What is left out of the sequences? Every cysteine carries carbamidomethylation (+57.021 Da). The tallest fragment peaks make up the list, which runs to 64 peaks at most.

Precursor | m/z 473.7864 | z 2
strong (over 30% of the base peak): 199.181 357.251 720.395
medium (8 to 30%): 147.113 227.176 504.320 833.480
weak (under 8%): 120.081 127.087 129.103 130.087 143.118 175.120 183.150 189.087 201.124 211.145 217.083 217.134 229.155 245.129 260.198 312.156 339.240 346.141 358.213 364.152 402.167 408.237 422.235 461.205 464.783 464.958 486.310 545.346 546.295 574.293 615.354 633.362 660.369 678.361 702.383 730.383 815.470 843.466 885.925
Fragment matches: [(147.11, "y1+ +K"), (260.20, "y2+ +L"), (357.25, "y3+ +P"), (504.32, "y4+ +F"), (633.36, "y5+ +Q[+0.9840]"), (720.40, "y6+ +S"), (833.48, "y7+ +L"), (227.18, "b2+ +LL"), (129.10, "y1-H2O+"), (130.09, "y1-NH3+"), (339.24, "y3-H2O+"), (486.31, "y4-H2O+"), (702.38, "y6-H2O+"), (815.47, "y7-H2O+"), (408.24, "y7-H2O++"), (199.18, "a2+"), (464.78, "parent-H2O++"), (183.15, "internal-PL-CO"), (189.09, "internal-SQ[+0.9840]-CO"), (201.12, "internal-LS"), (211.15, "internal-PL"), (217.08, "internal-SQ[+0.9840]"), (217.13, "internal-FP-CO"), (245.13, "internal-FP"), (346.14, "internal-SQ[+0.9840]F-H2O"), (358.21, "internal-FPL"), (364.15, "internal-SQ[+0.9840]F"), (461.21, "internal-SQ[+0.9840]FP"), (120.08, "immonium F")]
Peptide: LLSQ[+0.9840]FPLK
Est. probability: 99%
Calculated mass: 945.5535 Da | Mass error: +5.0 ppm | Backbone bonds with an ion: 7 of 7 | Precursor neutral mass: 945.558 Da | Stretches of unproven order: none

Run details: Sample organism: Homo sapiens. Proteins were proteolysed with trypsin. How were the ions fragmented? By HCD.